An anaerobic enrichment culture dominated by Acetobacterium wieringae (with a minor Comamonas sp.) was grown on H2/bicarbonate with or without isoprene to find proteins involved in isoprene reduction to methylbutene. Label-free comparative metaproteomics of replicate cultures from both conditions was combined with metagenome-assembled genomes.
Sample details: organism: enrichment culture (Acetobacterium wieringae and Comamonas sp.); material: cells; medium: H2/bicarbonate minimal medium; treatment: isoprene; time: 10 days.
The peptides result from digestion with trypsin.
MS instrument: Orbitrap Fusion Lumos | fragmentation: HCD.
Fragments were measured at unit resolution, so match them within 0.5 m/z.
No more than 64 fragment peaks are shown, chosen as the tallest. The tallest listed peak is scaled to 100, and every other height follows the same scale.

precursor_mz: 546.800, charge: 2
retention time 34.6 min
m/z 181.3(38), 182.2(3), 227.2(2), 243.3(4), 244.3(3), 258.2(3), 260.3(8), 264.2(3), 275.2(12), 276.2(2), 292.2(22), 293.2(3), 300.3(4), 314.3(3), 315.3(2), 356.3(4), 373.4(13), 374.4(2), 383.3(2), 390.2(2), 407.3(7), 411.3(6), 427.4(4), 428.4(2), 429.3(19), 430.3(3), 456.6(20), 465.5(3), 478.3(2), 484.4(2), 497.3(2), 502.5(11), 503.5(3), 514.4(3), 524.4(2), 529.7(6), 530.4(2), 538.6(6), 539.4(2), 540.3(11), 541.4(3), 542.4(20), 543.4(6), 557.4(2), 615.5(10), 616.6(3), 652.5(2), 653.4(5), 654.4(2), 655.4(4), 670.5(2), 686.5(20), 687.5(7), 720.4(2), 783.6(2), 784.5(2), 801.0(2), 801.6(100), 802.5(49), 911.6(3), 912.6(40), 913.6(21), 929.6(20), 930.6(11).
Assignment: YQDALELIK (almost certain, 99%)
Theoretical neutral mass: 1091.5863 Da; Matched intensity: 56%; Observed mass: 1091.585 Da; Residues the ladder does not order: I8-K9
Assignments:
y_2 260.3
a_2 264.2
b_2-NH3 275.2
b_2 292.2
y_3-NH3 356.3
y_3 373.4
y_3 13C 374.4
b_3-NH3 390.2
b_3 407.3
y_8-H2O 2+ 456.6
y_8 2+ 465.5
b_4 478.3
y_4-H2O 484.4
y_4 502.5
y_4 13C 503.5
y_5 615.5
y_5 13C 616.6
y_6 686.5
y_6 13C 687.5
b_6 720.4
y_7-H2O 783.6
y_7 801.6
y_7 13C 802.5
y_8-H2O 911.6
y_8 or b_8-NH3 929.6